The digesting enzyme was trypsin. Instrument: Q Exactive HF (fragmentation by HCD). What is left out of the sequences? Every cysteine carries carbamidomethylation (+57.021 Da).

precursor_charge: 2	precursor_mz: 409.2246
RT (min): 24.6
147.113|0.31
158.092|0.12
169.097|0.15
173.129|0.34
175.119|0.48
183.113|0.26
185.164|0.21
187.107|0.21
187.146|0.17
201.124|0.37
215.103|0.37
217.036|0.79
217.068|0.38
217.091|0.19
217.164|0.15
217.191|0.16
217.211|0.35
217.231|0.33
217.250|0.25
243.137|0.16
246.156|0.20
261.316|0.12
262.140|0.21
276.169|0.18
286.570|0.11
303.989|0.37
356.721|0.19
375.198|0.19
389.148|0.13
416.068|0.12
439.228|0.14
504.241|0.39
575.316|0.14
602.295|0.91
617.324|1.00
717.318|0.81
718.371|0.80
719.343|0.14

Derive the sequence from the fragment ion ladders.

The neutral mass of the precursor (m/z 409.2246, 2+) is 816.435 Da.

Reading from the C-terminal end, the y series starts at water plus a proton (19.018):
y1 175.119: +156.101 = R
y2 246.156: +71.037 = A
y3 375.198: +129.042 = E
y4 504.241: +129.043 = E
y5 617.324: +113.083 = L/I
y6 718.371: +101.047 = T
The gap from the last y ion to the whole peptide (MH+) is 99.07, which corresponds to V

The matched sequence, VTIEEAR, has a theoretical mass of 816.434 Da. Telling L from I takes more than these masses.

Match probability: 99%
Fragment matches:
617.324	y5
718.371	y6
175.119	y1
504.241	y4
201.124	b2
173.129	a2
183.113	b2-H2O
246.156	y2
375.198	y3
158.092	y1-NH3